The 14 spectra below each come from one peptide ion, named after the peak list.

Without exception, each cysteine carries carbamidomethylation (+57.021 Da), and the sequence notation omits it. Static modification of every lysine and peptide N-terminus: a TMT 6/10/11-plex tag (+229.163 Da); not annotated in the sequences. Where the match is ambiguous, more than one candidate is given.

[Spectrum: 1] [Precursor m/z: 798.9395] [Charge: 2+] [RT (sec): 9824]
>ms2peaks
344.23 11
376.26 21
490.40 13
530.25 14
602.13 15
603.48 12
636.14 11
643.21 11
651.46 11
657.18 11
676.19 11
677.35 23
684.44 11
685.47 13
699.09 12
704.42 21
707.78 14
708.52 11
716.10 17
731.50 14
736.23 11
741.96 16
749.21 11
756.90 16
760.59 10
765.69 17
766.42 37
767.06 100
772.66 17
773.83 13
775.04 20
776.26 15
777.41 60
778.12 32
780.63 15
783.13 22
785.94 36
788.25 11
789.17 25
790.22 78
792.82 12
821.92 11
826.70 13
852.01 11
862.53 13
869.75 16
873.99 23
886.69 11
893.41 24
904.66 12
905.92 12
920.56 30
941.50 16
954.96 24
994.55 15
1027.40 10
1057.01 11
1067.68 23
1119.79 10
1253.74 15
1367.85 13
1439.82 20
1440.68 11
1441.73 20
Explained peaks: 376.26 = y1 +K; 490.40 = y2 +N; 603.48 = y3 +L; 704.42 = y4 +T; 920.56 = y6 +SE; 1067.68 = y7 +F; 1253.74 = y8 +W; 344.23 = b1 +N; 530.25 = b2 +W; 677.35 = b3 +F; 893.41 = b5 +SE; 994.55 = b6 +T; 790.22 = prec-H2O^2
Rank 1: NWFSETLNK
How sure: almost certain
Calculated monoisotopic mass: 1595.8713 Da | Species: Rattus norvegicus | Neutral mass: 1595.864 Da

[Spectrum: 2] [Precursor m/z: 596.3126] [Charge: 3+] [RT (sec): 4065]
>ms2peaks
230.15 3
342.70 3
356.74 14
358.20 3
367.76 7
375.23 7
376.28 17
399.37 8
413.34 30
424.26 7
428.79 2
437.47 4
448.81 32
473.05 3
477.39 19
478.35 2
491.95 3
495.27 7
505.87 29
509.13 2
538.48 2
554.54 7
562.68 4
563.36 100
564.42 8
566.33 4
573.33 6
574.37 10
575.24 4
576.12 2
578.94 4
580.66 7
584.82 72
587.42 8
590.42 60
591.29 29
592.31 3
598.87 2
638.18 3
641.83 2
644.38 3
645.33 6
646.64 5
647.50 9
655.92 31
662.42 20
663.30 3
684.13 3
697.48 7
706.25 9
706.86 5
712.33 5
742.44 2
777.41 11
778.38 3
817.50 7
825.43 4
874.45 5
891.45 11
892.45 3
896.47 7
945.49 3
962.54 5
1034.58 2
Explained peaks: 376.28 = y1 +K; 477.39 = y2 +T; 662.42 = y4 +AN; 777.41 = y5 +D; 891.45 = y6 +N; 962.54 = y7 +A; 538.48 = y8^2 +L; 358.20 = b1 +Q; 495.27 = b2 +H; 712.33 = b4 +GC; 356.74 = b4^2; 825.43 = b5 +L; 413.34 = b5^2; 896.47 = b6 +A; 448.81 = b6^2; 505.87 = b7^2 +N; 563.36 = b8^2 +D; 598.87 = b9^2 +A; 655.92 = b10^2 +N; 573.33 = y3-H2O; 574.37 = y3-NH3; 644.38 = y4-H2O; 645.33 = y4-NH3; 706.25 = b11^2 or y11-H2O^2; 590.42 = prec-H2O^3; 575.24 = y3-NH3 iso1; 663.30 = y4 iso1; 778.38 = y5 iso1; 892.45 = y6 iso1
Rank 1: QHGCLANDANTK
How sure: almost certain
Calculated monoisotopic mass: 1785.9198 Da | Species: Rattus norvegicus | Neutral mass: 1785.916 Da

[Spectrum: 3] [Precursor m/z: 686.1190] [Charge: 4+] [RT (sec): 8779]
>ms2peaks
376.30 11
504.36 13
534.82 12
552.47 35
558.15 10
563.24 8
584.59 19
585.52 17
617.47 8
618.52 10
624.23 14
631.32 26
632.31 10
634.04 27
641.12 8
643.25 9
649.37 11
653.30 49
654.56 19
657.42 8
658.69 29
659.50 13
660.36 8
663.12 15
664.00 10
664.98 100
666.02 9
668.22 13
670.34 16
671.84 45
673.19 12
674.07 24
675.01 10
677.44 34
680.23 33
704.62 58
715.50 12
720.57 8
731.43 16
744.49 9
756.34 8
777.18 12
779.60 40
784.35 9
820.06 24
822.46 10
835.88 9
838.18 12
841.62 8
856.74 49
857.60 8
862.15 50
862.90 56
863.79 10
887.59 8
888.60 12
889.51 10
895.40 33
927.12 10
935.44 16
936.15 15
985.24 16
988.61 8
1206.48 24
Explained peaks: 820.06 = y13^2; 704.62 = y15^3 +KD; 631.32 = b4; 988.61 = b5 +K; 552.47 = b6^2 +D; 634.04 = b7^2 +Y; 715.50 = b8^2 +Y; 779.60 = b9^2 +Q; 835.88 = b10^2 +L; 935.44 = b12^2 +QA; 985.24 = b13^2 +V; 1206.48 = b17^2; 856.74 = b18^3 +R; 756.34 = y6-NH3; 632.31 = b4 iso1
Rank 1: SQADKDYYQLQAVLEAERR
How sure: almost certain
Calculated monoisotopic mass: 2740.4550 Da | Species: Rattus norvegicus | Neutral mass: 2740.447 Da

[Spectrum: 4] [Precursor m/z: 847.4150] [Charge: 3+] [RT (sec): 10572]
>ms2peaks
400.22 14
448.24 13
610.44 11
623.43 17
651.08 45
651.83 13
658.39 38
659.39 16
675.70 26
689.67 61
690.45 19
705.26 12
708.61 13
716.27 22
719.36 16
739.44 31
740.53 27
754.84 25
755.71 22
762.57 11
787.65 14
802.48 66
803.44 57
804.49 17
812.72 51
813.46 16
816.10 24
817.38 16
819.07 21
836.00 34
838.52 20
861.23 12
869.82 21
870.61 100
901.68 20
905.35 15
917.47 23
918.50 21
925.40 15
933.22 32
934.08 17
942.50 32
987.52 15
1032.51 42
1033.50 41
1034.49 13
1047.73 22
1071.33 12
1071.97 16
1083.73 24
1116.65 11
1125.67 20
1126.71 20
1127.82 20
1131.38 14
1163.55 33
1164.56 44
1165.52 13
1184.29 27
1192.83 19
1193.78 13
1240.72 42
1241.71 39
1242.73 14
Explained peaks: 448.24 = y3 +CLR; 658.39 = y5 +PI; 802.48 = y7 +GS; 917.47 = y8 +D; 1032.51 = y9 +D; 1163.55 = y10 +M; 651.08 = y11^2 +H; 901.68 = y16^2; 1071.33 = y19^2 +PLE; 400.22 = b2 +GL; 610.44 = b4 +PL; 739.44 = b5 +E; 838.52 = b6 +V; 1125.67 = b9 +SAE; 1240.72 = b10 +D; 689.67 = b11^2 +H; 754.84 = b12^2 +M; 812.72 = b13^2 +D; 659.39 = y5 iso1; 1241.71 = b10 iso1
Rank 1: GLPLEVSAEDHMDDGSPICLR
How sure: almost certain
Calculated monoisotopic mass: 2539.2250 Da | Species: Rattus norvegicus | Neutral mass: 2539.223 Da

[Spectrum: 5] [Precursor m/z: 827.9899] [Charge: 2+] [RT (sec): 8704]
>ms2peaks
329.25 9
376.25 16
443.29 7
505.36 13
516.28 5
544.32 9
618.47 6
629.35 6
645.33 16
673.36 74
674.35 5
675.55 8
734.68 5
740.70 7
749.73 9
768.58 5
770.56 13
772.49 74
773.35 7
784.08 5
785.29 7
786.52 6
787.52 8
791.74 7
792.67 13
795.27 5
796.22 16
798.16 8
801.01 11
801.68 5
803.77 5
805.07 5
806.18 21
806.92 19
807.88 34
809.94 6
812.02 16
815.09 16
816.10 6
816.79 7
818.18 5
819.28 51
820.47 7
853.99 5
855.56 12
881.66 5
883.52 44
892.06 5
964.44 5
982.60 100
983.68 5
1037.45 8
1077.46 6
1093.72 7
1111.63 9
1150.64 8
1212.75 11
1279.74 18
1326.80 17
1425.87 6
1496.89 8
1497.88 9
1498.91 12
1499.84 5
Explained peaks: 376.25 = y1 +K; 505.36 = y2 +E; 618.47 = y3 +I; 675.55 = y4 +G; 772.49 = y5 +P; 982.60 = y7 +PL; 1111.63 = y8 +E; 1212.75 = y9 +T; 1326.80 = y10 +N; 329.25 = b1 +V; 443.29 = b2 +N; 544.32 = b3 +T; 673.36 = b4 +E; 770.56 = b5 +P; 883.52 = b6 +L; 1037.45 = b8 +PG; 1150.64 = b9 +I; 1279.74 = b10 +E; 1093.72 = y8-H2O; 516.28 = a3; 645.33 = a4; 855.56 = a6; 819.28 = prec-H2O^2; 674.35 = b4 iso1; 773.35 = y5 iso1; 983.68 = y7 iso1
Rank 1: VNTEPLPGIEK
How sure: almost certain
Calculated monoisotopic mass: 1653.9707 Da | Neutral mass: 1653.965 Da

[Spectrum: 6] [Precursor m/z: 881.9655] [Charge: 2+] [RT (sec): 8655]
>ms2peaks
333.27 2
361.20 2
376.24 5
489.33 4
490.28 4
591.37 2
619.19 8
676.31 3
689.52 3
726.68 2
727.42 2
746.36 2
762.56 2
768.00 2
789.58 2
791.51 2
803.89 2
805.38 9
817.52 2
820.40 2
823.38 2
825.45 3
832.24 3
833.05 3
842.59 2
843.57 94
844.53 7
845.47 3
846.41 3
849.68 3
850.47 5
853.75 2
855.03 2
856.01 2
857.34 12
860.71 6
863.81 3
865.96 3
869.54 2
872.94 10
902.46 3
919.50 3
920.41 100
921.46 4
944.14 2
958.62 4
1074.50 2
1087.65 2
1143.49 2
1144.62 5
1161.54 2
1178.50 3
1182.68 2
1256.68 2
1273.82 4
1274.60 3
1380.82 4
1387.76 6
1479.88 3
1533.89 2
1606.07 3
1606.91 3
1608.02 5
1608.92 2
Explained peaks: 376.24 = y1 +K; 489.33 = y2 +I; 689.52 = y4 +SL; 843.57 = y6 +PG; 958.62 = y7 +D; 1144.62 = y9 +GE; 1273.82 = y10 +E; 361.20 = b1 +M; 490.28 = b2 +E; 619.19 = b3 +E; 676.31 = b4 +G; 805.38 = b5 +E; 920.41 = b6 +D; 1074.50 = b8 +PG; 1161.54 = b9 +S; 1274.60 = b10 +L; 1387.76 = b11 +I; 902.46 = b6-H2O; 1143.49 = b9-H2O; 333.27 = a1; 591.37 = a3; 872.94 = prec-H2O^2; 844.53 = y6 iso1; 921.46 = b6 iso1
Rank 1: MEEGEDPGSLIK
How sure: almost certain
Calculated monoisotopic mass: 1761.9224 Da | Species: Rattus norvegicus | Neutral mass: 1761.916 Da

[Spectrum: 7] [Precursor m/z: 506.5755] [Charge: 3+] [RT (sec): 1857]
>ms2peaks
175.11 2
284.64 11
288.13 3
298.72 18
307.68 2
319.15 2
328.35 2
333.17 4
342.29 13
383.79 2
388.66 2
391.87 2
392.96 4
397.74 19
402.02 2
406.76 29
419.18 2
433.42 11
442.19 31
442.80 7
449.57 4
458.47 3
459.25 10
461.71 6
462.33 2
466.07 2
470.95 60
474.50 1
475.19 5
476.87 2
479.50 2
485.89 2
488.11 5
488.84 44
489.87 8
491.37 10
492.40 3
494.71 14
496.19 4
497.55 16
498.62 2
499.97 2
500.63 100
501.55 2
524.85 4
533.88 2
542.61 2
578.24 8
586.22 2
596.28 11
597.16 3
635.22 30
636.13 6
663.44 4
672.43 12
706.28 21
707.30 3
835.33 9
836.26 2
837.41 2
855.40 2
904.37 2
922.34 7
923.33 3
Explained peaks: 175.11 = y1 +R; 491.37 = y5; 578.24 = y6 +S; 635.22 = y7 +G; 706.28 = y8 +A; 835.33 = y9 +E; 922.34 = y10 +S; 459.25 = b3 +ATG; 596.28 = b4 +H; 298.72 = b4^2; 342.29 = b5^2 +S; 442.19 = b7^2 +EA; 470.95 = b8^2 +G; 672.43 = b13^2; 433.42 = b7-H2O^2; 406.76 = b6^2 or y13^3; 500.63 = prec-H2O^3; 492.40 = y5 iso1; 597.16 = b4 iso1; 636.13 = y7 iso1; 707.30 = y8 iso1; 836.26 = y9 iso1; 923.33 = y10 iso1
Rank 1: ATGHSEAGSGSGDR
How sure: almost certain
Calculated monoisotopic mass: 1516.7069 Da | Species: Rattus norvegicus | Neutral mass: 1516.705 Da

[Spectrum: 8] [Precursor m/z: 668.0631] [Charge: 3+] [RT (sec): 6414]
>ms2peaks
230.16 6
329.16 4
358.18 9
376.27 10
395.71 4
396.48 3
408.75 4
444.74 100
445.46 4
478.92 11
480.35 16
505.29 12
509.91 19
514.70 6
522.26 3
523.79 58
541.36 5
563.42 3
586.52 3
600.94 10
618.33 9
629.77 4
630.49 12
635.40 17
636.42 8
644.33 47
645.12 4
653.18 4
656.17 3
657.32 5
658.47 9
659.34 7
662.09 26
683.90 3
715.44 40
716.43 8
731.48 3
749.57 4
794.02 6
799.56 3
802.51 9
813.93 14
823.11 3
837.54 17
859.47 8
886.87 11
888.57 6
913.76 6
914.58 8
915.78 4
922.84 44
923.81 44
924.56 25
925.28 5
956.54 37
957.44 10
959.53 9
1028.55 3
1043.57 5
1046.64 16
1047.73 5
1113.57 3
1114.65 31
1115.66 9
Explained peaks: 376.27 = y1 +K; 505.29 = y2 +E; 618.33 = y3 +L; 715.44 = y4 +P; 802.51 = y5 +S; 859.47 = y6 +G; 956.54 = y7 +P; 478.92 = y7^2; 1043.57 = y8 +S; 522.26 = y8^2; 1114.65 = y9 +A; 794.02 = y11^2 +KD; 837.54 = y12^2 +S; 329.16 = b1 +V; 888.57 = b4 +SKD; 444.74 = b4^2; 959.53 = b5 +A; 480.35 = b5^2; 1046.64 = b6 +S; 523.79 = b6^2; 600.94 = b8^2 +PG; 644.33 = b9^2 +S; 749.57 = b11^2 +PL; 813.93 = b12^2 +E; 635.40 = b9-H2O^2; 683.90 = b10-H2O^2; 358.18 = y4^2 or y1-H2O; 662.09 = prec-H2O^3; 716.43 = y4 iso1; 957.44 = y7 iso1; 1047.73 = b6 iso1; 1115.66 = y9 iso1
Rank 1: VSKDASPGSPLEK
How sure: almost certain
Calculated monoisotopic mass: 2001.1715 Da | Species: Rattus norvegicus | Neutral mass: 2001.167 Da

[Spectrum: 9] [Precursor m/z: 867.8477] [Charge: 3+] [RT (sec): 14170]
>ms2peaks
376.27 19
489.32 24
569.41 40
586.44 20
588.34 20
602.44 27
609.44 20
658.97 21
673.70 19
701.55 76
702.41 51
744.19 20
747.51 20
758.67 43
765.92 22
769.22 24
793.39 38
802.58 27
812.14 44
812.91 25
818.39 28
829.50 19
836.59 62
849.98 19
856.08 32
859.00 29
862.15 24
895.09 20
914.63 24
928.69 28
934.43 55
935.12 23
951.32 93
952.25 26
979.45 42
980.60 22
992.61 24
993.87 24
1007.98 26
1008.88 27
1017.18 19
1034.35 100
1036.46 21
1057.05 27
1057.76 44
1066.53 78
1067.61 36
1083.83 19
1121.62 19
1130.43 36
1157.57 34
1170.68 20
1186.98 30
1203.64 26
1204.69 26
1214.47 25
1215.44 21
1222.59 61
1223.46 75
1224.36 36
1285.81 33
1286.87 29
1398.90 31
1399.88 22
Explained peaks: 376.27 = y1 +K; 489.32 = y2 +I; 747.51 = y4 +EE; 609.44 = y6^2 +LK; 1008.88 = y13^2; 1130.43 = y15^2 +NE; 586.44 = b3 +LNE; 992.61 = b13^2; 1057.05 = b14^2 +E; 862.15 = prec-H2O^3
Rank 1: LNELLTNVEELKEEIK
How sure: almost certain
Calculated monoisotopic mass: 2600.5245 Da | Species: Rattus norvegicus | Neutral mass: 2600.521 Da

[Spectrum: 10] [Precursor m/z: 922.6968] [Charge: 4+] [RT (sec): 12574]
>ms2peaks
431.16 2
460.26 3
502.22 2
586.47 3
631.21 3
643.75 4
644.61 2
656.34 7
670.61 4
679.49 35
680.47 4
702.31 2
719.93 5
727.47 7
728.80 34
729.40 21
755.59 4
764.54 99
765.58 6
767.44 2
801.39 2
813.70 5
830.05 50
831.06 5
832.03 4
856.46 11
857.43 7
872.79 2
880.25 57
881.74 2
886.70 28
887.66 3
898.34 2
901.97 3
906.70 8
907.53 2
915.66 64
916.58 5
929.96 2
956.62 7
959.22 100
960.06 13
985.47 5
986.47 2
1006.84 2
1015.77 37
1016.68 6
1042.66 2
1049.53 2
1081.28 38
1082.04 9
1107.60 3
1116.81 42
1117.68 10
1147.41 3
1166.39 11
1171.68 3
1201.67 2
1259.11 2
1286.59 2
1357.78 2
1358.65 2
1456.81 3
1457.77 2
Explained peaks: 702.31 = y5; 880.25 = y14^2; 915.66 = y15^2 +A; 1015.77 = y17^2 +LS; 1081.28 = y18^2 +M; 1116.81 = y19^2 +A; 1166.39 = y20^2 +V; 1201.67 = y21^2 +A; 1259.11 = y22^2 +D; 460.26 = b2 +TE; 656.34 = b4 +PV; 727.47 = b5 +A; 856.46 = b6 +E; 985.47 = b7 +E; 1171.68 = b9 +GE; 1286.59 = b10 +D; 1357.78 = b11 +A; 679.49 = b11^2; 1456.81 = b12 +V; 728.80 = b12^2; 764.54 = b13^2 +A; 886.70 = b15^2 +ML; 906.70 = y15-H2O^2; 956.62 = b17-H2O^2; 830.05 = b14^2 or y6; 959.22 = y16^2 or y7; 857.43 = b6 iso1; 986.47 = b7 iso1; 1358.65 = b11 iso1; 1457.77 = b12 iso1
Rank 1: TEPVAEEGEDAVAMLSAPETLTEEEQEELRR
How sure: almost certain
Calculated monoisotopic mass: 3686.7672 Da | Species: Rattus norvegicus | Neutral mass: 3686.758 Da

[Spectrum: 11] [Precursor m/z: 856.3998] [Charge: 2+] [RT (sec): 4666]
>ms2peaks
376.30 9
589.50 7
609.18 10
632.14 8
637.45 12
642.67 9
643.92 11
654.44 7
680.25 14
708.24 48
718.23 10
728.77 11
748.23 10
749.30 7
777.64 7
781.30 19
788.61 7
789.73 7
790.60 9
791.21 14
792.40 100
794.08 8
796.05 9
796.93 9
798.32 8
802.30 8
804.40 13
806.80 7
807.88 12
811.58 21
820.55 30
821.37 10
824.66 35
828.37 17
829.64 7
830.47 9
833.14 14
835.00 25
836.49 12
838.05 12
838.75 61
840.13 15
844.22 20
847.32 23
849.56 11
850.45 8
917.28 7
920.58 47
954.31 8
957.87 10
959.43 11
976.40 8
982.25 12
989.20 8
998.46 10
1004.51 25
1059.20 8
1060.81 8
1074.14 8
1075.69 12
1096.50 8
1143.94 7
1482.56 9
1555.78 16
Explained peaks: 376.30 = y1 +K; 792.40 = y5; 1004.51 = y7 +PD; 1075.69 = y8 +A; 637.45 = b3 +CSC; 708.24 = b4 +A; 920.58 = b6 +PD; 959.43 = b7-H2O; 680.25 = a4; 847.32 = prec-H2O^2
Rank 1: CSCAPDGCQAK
How sure: highly likely
Calculated monoisotopic mass: 1710.7893 Da | Species: Rattus norvegicus | Neutral mass: 1710.785 Da

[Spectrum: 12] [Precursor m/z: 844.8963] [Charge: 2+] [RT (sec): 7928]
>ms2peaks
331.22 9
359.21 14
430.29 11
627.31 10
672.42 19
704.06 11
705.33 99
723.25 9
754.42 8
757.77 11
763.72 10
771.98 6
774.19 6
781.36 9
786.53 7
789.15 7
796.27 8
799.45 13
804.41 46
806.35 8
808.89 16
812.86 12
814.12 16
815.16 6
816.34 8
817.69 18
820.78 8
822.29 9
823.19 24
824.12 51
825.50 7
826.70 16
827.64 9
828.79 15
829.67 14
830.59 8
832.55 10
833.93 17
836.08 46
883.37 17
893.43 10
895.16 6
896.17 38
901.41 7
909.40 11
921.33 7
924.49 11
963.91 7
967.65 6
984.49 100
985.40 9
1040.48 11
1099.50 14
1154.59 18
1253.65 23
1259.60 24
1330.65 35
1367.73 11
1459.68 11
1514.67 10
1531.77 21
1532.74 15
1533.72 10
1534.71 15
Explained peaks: 883.37 = y7; 984.49 = y8 +T; 1099.50 = y9 +D; 1259.60 = y10 +C; 1330.65 = y11 +A; 359.21 = b1 +E; 430.29 = b2 +A; 705.33 = b4 +CD; 806.35 = b5 +T; 893.43 = b6 +S; 1040.48 = b7 +F; 1154.59 = b8 +N; 1253.65 = b9 +V; 1367.73 = b10 +N; 1514.67 = b11 +F; 331.22 = a1; 836.08 = prec-H2O^2; 985.40 = y8 iso1
Rank 1: EACDTSFNVNFR
How sure: almost certain
Calculated monoisotopic mass: 1687.7827 Da | Species: Rattus norvegicus | Neutral mass: 1687.778 Da

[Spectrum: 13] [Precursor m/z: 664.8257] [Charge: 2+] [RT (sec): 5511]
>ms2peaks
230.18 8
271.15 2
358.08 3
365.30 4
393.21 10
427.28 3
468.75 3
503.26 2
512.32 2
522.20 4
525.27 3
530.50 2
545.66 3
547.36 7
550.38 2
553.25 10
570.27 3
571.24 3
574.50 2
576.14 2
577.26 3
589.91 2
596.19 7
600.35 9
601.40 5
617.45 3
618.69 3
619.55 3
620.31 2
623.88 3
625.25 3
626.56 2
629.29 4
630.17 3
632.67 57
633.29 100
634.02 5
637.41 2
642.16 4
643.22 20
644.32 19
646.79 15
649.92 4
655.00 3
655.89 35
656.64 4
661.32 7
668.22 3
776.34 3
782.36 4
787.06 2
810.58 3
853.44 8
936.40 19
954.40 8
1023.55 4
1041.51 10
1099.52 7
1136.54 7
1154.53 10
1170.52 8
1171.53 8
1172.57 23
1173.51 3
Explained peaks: 547.36 = y5; 661.32 = y6 +N; 776.34 = y7 +D; 936.40 = y8 +C; 468.75 = y8^2; 393.21 = b1 +Y; 553.25 = b2 +C; 668.22 = b3 +D; 782.36 = b4 +N; 853.44 = b5 +A; 954.40 = b6 +T; 1041.51 = b7 +S; 1154.53 = b8 +L; 271.15 = y2-NH3; 1136.54 = b8-H2O; 365.30 = a1; 525.27 = a2; 655.89 = prec-H2O^2
Rank 1: YCDNATSLR
How sure: almost certain
Calculated monoisotopic mass: 1327.6393 Da | Species: Rattus norvegicus | Neutral mass: 1327.637 Da

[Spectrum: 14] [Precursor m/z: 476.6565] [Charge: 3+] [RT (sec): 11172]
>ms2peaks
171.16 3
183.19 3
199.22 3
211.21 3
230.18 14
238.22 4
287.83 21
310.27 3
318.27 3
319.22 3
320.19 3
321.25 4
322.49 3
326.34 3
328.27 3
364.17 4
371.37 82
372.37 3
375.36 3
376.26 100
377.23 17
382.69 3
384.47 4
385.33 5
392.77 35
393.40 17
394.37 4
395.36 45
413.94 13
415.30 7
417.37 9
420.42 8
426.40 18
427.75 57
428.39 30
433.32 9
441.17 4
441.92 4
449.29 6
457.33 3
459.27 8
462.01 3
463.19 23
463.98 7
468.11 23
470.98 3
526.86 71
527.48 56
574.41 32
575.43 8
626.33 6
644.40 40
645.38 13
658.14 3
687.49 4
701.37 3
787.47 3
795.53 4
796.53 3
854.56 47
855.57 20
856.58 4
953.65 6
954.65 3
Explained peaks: 376.26 = y1 +K; 574.41 = y3 +VV; 287.83 = y3^2; 687.49 = y4 +I; 392.77 = y5^2 +P; 449.29 = y6^2 +L; 644.40 = b4; 371.37 = b5^2 +P; 854.56 = b6 +I; 427.75 = b6^2; 953.65 = b7 +V; 526.86 = b8^2 +V; 457.33 = y2-H2O; 426.40 = b2-H2O; 377.23 = y1 iso1; 575.43 = y3 iso1; 645.38 = b4 iso1; 855.57 = b6 iso1; 954.65 = b7 iso1
Rank 1: LTSLPIVVK
How sure: almost certain
Calculated monoisotopic mass: 1426.9529 Da | Species: Rattus norvegicus | Neutral mass: 1426.948 Da

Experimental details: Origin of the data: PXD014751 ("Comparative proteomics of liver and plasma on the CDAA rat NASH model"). The sample under study is from Rattus norvegicus. Sample details: strain: Han Wistar (RjHan:WI); time: 12 weeks on diet; diet: CDAA and CSAA animals mixed in one TMT plex. Proteins were proteolysed with trypsin. These are CID spectra acquired on Orbitrap Fusion Lumos. Low-resolution MS/MS; allow 0.5 m/z on fragment masses.